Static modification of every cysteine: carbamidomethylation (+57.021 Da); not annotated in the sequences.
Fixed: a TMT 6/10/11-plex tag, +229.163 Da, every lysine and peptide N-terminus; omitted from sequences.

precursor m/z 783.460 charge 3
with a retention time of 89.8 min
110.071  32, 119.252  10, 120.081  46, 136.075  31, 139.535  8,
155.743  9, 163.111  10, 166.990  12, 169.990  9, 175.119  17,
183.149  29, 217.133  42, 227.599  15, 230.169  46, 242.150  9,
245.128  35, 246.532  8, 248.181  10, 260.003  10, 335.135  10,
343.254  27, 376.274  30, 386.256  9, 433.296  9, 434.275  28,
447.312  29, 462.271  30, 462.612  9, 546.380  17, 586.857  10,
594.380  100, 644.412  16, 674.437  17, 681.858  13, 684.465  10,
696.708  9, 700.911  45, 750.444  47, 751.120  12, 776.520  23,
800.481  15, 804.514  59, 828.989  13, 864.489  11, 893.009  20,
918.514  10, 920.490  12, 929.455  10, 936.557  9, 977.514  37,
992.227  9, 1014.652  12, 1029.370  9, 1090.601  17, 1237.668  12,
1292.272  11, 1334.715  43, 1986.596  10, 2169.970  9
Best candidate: LPPGPIPLPFIGNYLQLNR (confidence 0.99)
PTMs: only the fixed ones | Monoisotopic mass: 2347.3619 Da | Precursor neutral mass: 2347.358 Da | Stretches of unproven order: P2-G4, P5-I6, P7-L8, N13-N18
Annotated peaks: 175.119 y1; 920.490 y7; 977.514 y8; 1090.601 y9; 1237.668 y10; 1334.715 y11; 343.254 b1; 594.380 b4; 804.514 b6; 1014.652 b8; 776.520 a6; 335.135 GNY internal; 462.271 PPGPI internal; 120.081 Imm-F; 136.075 Imm-Y; 230.169 intact tag

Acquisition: This sample is of Mus musculus origin. The sample: strain: C57BL/6N; sex: male and female mixed in TMT set. The proteins underwent trypsin digestion. These are HCD spectra acquired on Orbitrap Exploris 240.